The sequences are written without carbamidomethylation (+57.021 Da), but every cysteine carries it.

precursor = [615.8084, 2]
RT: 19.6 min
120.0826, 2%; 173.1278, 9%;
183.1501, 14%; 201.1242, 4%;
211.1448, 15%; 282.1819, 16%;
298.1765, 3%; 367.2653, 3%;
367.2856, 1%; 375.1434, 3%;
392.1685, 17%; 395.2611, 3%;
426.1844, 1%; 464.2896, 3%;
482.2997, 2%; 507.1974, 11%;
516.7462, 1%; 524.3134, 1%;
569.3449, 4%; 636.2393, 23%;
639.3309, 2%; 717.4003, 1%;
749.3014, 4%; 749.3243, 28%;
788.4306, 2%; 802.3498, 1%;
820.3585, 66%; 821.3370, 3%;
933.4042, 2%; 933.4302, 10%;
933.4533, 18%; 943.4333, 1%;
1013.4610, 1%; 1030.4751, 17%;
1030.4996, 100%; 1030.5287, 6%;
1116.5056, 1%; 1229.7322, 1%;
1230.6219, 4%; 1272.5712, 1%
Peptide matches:
- SIPLAIEDCGR | 99%
Modified residues: only the fixed ones; Formula: C51H87N15O18S; Theoretical neutral mass: 1229.6074 Da; Precursor error: -4.2 ppm; Share of listed intensity explained: 83%; Measured neutral mass: 1229.602 Da; Residues whose order the peaks leave open: S1-I2, C9-R11
Assignments: a2 173.1278, int IP-CO 183.1501, b2 201.1242, int IP 211.1448, int PLA 282.1819, b3 298.1765, y3-NH3 375.1434, y3 392.1685, b5-H2O 464.2896, b5 482.2997, y4 507.1974, y5 636.2393, int PLAIED 639.3309, y6 749.3243, y7-H2O 802.3498, y7 820.3585, y8 933.4533, y9-NH3 1013.4610, y9 1030.4996, prec 1230.6219

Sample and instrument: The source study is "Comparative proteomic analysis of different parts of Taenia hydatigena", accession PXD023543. Material from Taenia hydatigena was analysed. Cyst parts ground in liquid nitrogen with protease inhibitors, centrifuged, filtered; SDS-PAGE, gel bands in-gel digested; nanoLC-MS/MS on LTQ Orbitrap Velos, DDA top 8, HCD; Mascot search against Taenia solium database, iBAQ label-free quantification. The protease used was trypsin.